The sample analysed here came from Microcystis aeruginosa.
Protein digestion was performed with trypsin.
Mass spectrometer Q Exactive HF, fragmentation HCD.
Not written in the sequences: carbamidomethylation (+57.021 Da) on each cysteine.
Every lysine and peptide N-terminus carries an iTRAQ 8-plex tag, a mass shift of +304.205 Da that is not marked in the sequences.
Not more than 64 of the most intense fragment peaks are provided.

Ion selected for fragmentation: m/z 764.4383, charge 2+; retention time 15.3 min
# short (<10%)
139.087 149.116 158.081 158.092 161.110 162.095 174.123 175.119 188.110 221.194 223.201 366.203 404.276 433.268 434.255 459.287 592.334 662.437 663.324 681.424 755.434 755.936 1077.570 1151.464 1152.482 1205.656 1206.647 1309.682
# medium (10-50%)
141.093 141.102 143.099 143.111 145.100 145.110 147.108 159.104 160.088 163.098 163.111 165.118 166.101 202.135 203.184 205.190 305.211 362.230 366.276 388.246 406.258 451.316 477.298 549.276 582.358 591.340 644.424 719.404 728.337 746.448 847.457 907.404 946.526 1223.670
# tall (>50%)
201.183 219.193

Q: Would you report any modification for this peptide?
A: The answer is no.

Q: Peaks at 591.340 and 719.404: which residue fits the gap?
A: The separation is 128.064, consistent with glutamine (Q) at residue mass 128.059.

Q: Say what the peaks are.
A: y1+ (451.32), y2+ (582.36), y3+ (681.42), b1+ (406.26), b2+ (477.30), b3+ (591.34), b4+ (719.40), b5+ (847.46), b6+ (946.53), b7+ (1077.57), b2-H2O+ (459.29), precursor-H2O++ (755.43), precursor-NH3++ (755.94), whole tag (305.21)

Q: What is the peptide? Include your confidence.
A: TANQQVMK [high]

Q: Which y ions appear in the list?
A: y1, y2 and y3.

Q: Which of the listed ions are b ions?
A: b1, b2, b3, b4, b5, b6 and b7.